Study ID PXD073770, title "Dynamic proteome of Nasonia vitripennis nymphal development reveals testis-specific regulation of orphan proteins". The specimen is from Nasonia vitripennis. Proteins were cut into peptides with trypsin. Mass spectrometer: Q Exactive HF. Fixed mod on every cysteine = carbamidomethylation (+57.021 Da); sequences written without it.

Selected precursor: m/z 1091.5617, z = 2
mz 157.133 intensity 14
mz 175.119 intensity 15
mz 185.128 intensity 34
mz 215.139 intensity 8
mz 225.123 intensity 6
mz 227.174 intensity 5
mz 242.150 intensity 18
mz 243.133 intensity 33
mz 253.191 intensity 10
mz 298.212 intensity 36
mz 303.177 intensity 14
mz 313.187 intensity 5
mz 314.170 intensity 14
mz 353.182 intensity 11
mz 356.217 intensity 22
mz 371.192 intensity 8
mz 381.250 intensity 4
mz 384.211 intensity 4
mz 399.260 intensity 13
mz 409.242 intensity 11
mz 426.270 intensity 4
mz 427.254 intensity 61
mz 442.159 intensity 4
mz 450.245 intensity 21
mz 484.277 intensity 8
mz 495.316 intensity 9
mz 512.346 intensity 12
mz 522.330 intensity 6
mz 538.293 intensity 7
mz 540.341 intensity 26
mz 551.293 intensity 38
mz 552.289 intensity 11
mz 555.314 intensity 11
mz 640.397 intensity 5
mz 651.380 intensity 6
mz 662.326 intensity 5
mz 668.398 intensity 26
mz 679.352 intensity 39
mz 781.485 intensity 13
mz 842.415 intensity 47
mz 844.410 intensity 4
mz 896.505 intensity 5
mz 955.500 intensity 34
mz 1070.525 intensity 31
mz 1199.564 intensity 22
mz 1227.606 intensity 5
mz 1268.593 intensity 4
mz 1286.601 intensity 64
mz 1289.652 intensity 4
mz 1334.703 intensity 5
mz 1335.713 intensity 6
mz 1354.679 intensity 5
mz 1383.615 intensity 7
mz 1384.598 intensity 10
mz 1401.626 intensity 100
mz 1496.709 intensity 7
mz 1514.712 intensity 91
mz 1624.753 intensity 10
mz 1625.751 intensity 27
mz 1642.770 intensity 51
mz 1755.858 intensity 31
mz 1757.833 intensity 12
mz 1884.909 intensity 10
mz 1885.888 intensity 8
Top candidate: ALLELQLDSEDLYQTFQR 0.90
PTMs: none
Molecular formula: C97H152N24O33
Mass error: +6.2 ppm
Matched intensity: 88%
Backbone bonds with an ion: 16 of 17
Taxon: Nasonia vitripennis
Precursor neutral mass: 2181.109 Da
Order not shown by the fragments: A1-L2
Ions assigned:
| m/z | ion |
|---|---|
| 175.119 | y1 |
| 303.177 | y2 |
| 450.245 | y3 |
| 551.293 | y4 |
| 679.352 | y5 |
| 842.415 | y6 |
| 955.500 | y7 |
| 1070.525 | y8 |
| 1199.564 | y9 |
| 1286.601 | y10 |
| 1401.626 | y11 |
| 1514.712 | y12 |
| 1642.770 | y13 |
| 1755.858 | y14 |
| 1884.909 | y15 |
| 185.128 | b2 |
| 298.212 | b3 |
| 427.254 | b4 |
| 540.341 | b5 |
| 668.398 | b6 |
| 781.485 | b7 |
| 896.505 | b8 |
| 1227.606 | b11 |
| 662.326 | y5-17 |
| 1268.593 | y10-18 |
| 1383.615 | y11-18 |
| 1384.598 | y11-17 |
| 1496.709 | y12-18 |
| 1624.753 | y13-18 |
| 1625.751 | y13-17 |
| 409.242 | b4-18 |
| 522.330 | b5-18 |
| 157.133 | a2 |
| 399.260 | a4 |
| 512.346 | a5 |
| 215.139 | internal LE-28 |
| 225.123 | internal LE-18 |
| 227.174 | internal LL |
| 242.150 | internal LQ |
| 243.133 | internal LE |
| 353.182 | internal ELQ-18 |
| 356.217 | internal LLE |
| 371.192 | internal ELQ |
| 484.277 | internal LELQ |